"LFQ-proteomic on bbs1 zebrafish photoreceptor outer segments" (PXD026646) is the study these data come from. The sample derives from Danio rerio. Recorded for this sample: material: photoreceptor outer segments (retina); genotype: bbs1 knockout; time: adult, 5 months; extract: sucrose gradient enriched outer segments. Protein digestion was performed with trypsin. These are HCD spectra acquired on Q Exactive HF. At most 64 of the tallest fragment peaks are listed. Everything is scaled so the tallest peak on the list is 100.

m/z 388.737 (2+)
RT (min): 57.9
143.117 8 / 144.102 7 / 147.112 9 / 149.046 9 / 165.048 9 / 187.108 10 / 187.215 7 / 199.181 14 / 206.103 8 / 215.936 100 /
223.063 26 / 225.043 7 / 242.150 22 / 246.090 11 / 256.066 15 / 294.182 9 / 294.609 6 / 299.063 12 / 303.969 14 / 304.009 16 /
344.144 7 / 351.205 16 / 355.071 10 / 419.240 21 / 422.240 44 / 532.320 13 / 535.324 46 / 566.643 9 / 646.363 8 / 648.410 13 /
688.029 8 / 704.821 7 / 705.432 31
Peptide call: AGLIAGFK - 99%
Chemical formula: C37H61N9O9
Calculated mass: 775.4592 Da
Intensity explained: 34%
Backbone bonds with an ion: 7 of 7
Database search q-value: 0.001
Taxon: Danio rerio
Order taken from the database: none
Peak annotations:
147.112 → y1
242.150 → b3
294.182 → y2
351.205 → y3
422.240 → y4
535.324 → y5
648.410 → y6
705.432 → y7